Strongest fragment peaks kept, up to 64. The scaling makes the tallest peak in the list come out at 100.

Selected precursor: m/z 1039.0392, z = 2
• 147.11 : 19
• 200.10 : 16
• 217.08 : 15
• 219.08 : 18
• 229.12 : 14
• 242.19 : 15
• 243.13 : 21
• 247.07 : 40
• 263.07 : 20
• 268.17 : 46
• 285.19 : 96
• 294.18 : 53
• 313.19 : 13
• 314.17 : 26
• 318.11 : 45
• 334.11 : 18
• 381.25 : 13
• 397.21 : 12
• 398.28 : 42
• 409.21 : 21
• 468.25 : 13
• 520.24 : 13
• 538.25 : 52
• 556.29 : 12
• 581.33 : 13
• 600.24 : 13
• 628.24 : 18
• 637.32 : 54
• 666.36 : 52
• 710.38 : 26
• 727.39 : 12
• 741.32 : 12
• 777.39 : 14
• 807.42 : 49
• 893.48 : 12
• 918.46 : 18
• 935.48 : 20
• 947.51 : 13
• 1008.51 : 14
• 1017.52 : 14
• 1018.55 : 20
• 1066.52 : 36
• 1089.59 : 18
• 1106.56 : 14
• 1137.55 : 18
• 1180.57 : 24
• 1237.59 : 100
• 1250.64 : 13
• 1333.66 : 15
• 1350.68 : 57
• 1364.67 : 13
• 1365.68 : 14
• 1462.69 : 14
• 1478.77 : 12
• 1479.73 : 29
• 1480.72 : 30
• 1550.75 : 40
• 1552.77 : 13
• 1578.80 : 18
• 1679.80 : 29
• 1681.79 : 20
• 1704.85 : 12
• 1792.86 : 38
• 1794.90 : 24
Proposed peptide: (carb)-LKLEAELGNMQGLVEDFK
Conf.: probable
Modified residues: carbamylation on the N-terminus
Elemental formula: C91H149N23O30S
Calculated monoisotopic mass: 2076.0561 Da
Cleavages seen: 14 of 17
Species: Homo sapiens
Residues whose order the peaks leave open: L1-K2, A5-E6, G12-L13
Peak annotations:
mz,ion
1237.59,y11
285.19,b2
1350.68,y12
637.32,y5
294.18,y2
538.25,y4
807.42,y7
268.17,b2-NH3
398.28,b3
1550.75,y14
1792.86,y16
1066.52,y9
1679.80,y15
710.38,b6-NH3
314.17,LEA internal
1180.57,y10
409.21,y3
243.13,LE internal
935.48,y8
147.11,y1
918.46,y8-NH3
1333.66,y12-NH3
242.19,KL internal
1462.69,y13-NH3
229.12,VE internal
581.33,b5-NH3
381.25,b3-NH3
520.24,y4-H2O

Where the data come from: This one is from Homo sapiens. Digestion protease: trypsin. Fragmentation technique: HCD.